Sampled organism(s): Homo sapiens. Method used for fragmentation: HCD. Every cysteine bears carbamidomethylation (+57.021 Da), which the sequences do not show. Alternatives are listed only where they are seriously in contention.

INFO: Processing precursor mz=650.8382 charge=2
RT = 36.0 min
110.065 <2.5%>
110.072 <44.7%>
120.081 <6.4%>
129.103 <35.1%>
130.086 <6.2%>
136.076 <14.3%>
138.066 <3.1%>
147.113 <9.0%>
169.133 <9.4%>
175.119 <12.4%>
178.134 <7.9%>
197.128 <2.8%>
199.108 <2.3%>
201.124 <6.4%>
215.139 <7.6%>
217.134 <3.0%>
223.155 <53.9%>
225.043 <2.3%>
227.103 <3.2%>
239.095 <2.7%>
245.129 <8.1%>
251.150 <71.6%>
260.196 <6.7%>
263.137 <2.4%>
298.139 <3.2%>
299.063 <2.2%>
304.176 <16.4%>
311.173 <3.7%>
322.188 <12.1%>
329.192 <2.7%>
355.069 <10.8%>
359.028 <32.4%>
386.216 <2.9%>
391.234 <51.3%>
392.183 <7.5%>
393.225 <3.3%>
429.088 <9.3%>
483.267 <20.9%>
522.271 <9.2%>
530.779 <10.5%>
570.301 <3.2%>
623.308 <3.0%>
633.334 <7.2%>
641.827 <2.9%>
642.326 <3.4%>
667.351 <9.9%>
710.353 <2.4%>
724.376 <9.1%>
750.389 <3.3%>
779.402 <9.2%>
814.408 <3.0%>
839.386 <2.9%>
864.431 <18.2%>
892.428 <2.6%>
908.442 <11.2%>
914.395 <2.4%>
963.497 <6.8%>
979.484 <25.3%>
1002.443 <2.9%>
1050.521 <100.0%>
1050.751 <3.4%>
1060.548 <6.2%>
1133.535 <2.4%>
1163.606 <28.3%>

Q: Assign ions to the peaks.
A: 175.119 -> y1 +R, 779.402 -> y6, 908.442 -> y7 +E, 1050.521 -> y9 +AA, 1163.606 -> y10 +L, 251.150 -> b2 +HL, 322.188 -> b3 +A, 393.225 -> b4 +A, 522.271 -> b5 +E, 979.484 -> b9, 633.334 -> y5-NH3, 304.176 -> b3-H2O, 223.155 -> a2, 641.827 -> precursor-H2O^2+, 642.326 -> precursor-NH3^2+, 201.124 -> internal-LS, 110.072 -> H immonium, 120.081 -> F immonium

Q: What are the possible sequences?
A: HLAAEEQLSFR (0.99)